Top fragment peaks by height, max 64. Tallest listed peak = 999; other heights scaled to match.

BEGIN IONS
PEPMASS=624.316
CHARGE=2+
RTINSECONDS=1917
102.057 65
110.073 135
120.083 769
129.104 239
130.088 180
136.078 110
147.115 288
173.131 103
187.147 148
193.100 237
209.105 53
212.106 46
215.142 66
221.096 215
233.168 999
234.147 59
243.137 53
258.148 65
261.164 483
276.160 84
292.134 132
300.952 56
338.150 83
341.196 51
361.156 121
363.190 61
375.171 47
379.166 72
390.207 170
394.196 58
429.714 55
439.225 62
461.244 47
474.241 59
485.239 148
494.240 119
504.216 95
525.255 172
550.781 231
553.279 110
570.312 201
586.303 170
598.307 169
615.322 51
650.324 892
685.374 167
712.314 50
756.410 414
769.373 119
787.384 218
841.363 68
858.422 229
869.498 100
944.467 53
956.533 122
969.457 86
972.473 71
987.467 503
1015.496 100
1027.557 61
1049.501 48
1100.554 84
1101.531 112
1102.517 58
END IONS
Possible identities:
#1 FLEAHPNYEK (confidence 99%)
Mods: none | Molecular formula: C58H82N14O17 | Share of listed intensity explained: 68% | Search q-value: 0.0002 | Precursor neutral mass: 1246.617 Da | Stretches of unproven order: P6-N7
Marked peaks:
imm. E 102.057
imm. H 110.073
imm. F 120.083
y1-H2O 129.104
y1-NH3 130.088
imm. Y 136.078
y1 147.115
AH internal 209.105
PN internal 212.106
LE-CO internal 215.142
a2 233.168
LE internal 243.137
y2-H2O 258.148
b2 261.164
y2 276.160
EAH internal 338.150
PNY internal 375.171
b3 390.207
y6++ 394.196
y7++ 429.714
y3 439.225
b4 461.244
y8++ 494.240
PNYE internal 504.216
y9++ 550.781
a5 570.312
b5 598.307
y5 650.324
y6-H2O 769.373
y6 787.384
y7 858.422
y8-H2O 969.457
b8 972.473
y8 987.467
y9 1100.554
Another precursor seems to contribute: GYASIAVTGSHGK (2+, m/z 624.33): b2 221.096, b3 292.134, y3 341.196, b4 379.166, y6 586.303, y7 685.374, y8 756.410, y9 869.498, y10 956.533

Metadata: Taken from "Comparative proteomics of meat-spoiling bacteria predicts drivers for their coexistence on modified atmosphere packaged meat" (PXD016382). Sample conditions: material: bacterial cells; medium: meat simulation medium; time: exponential growth phase. Peptides were produced with trypsin as the protease. Instrument used: Q Exactive HF-X. Fragmentation used: HCD.